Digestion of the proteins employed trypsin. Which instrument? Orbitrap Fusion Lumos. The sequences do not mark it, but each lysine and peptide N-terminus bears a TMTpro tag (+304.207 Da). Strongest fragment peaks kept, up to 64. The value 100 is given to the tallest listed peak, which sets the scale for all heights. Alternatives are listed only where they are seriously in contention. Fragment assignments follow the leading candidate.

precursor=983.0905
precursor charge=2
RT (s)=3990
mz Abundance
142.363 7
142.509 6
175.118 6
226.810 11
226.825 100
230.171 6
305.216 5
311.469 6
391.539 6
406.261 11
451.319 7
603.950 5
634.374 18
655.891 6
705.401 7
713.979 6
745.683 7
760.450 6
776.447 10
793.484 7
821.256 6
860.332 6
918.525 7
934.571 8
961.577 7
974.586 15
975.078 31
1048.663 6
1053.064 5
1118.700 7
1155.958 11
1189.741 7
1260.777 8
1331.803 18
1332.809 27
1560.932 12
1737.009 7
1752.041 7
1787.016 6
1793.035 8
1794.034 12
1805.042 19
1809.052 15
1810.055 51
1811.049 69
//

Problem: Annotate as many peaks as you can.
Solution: {"y11+i": 1332.809, "b3": 634.374, "y11": 1331.803, "precursor-NH3^2": 974.586, "b1": 406.261, "b5": 776.447, "y10": 1260.777, "y6": 934.571, "y8": 1118.700, "y9": 1189.741, "b4": 705.401, "b7": 918.525, "y1": 175.118, "intact tag": 305.216}

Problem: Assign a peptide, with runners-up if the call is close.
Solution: TLDAAAALAAANKR [firm, 99%]

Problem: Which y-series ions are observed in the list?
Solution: y1, y6, y8, y9, y10 and y11.

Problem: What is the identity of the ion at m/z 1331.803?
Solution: Identity of m/z 1331.803: y11 - the last 11 residues (AAAALAAANKR), charge 1+.

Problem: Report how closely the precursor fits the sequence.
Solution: Compared with the calculated m/z (983.0905), the error amounts to 0.0 ppm.